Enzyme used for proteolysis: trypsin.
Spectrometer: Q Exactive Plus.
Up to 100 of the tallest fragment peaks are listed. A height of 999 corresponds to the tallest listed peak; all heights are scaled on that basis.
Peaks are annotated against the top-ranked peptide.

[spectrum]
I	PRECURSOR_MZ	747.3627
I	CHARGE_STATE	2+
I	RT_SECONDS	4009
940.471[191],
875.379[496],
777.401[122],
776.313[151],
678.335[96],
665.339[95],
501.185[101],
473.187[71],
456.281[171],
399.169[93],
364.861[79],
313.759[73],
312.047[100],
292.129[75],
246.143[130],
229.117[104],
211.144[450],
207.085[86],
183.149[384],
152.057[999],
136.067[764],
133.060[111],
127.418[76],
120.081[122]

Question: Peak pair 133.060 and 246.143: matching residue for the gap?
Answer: The separation is 113.083, consistent with leucine or isoleucine (L/I) at residue mass 113.084.

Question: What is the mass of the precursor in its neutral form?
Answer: Taking the proton mass 1.00728 off the m/z and then multiplying by 2 gives 1492.711 Da.

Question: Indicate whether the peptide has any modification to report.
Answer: Yes, this peptide has phosphorylation on S2.

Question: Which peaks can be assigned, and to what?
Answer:
120.081 → imm(F)
133.060 → y1
207.085 → b2-H3PO4
229.117 → y2-NH3
246.143 → y2
456.281 → y4
473.187 → a4
501.185 → b4
678.335 → b6-H3PO4
776.313 → b6
777.401 → b7-H3PO4
875.379 → b7
940.471 → b8-H3PO4

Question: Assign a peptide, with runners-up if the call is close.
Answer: HS[+79.9663]PVFQVYPLLN [very high]

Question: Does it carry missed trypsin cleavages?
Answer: None.

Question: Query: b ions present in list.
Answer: b4, b6 and b7.